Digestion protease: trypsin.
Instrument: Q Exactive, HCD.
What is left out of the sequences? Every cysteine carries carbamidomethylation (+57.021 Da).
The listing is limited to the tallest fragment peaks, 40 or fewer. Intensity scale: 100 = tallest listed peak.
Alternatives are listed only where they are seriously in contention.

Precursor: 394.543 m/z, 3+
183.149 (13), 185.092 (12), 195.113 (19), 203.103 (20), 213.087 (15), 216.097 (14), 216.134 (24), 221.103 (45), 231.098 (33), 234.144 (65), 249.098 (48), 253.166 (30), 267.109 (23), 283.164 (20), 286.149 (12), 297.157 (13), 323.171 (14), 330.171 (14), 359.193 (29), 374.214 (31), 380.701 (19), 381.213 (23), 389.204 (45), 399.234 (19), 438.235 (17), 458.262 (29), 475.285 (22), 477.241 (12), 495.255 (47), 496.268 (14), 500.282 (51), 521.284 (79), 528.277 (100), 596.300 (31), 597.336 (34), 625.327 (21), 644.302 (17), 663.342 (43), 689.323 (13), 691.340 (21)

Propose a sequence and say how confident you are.
KTEVQTGGFSK
How sure: 99%
Competing matches: n/a

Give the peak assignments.
int TGG = 216.097; y2-18 = 216.134; y2 = 234.144; b3 = 359.193; y3 = 381.213; y4 = 438.235; b4 = 458.262; y5-18 = 477.241; y5 = 495.255; y6 = 596.300

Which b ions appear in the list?
b3 and b4.

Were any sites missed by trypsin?
1 missed, following K1.

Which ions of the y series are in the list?
y2, y3, y4, y5 and y6.

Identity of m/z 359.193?
The signal at m/z 359.193 is annotated b3: the first 3 residues (KTE), charge 1+.